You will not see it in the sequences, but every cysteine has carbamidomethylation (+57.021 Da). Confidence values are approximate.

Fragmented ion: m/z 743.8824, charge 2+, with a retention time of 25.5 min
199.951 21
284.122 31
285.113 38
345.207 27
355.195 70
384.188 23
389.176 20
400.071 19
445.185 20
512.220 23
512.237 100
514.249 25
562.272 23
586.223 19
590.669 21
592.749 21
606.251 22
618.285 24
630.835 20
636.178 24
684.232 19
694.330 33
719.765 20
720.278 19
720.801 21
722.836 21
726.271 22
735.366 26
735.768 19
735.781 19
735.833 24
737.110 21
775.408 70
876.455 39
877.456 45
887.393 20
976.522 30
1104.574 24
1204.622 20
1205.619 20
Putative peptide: PADVEVTITSEPTK (0.65)
Neutral mass: 1485.750 Da
Assigned peaks:
284.12: b3
345.21: y3
512.24: b5
694.33: b7-H2O
735.37: precursor-NH3^2+
775.41: y7
876.46: y8
1104.57: y10

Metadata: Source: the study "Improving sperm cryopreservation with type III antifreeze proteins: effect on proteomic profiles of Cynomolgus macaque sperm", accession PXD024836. The sample: organism: Macaca fascicularis; material: sperm. The peptides result from digestion with trypsin. Instrument for these spectra: timsTOF Pro.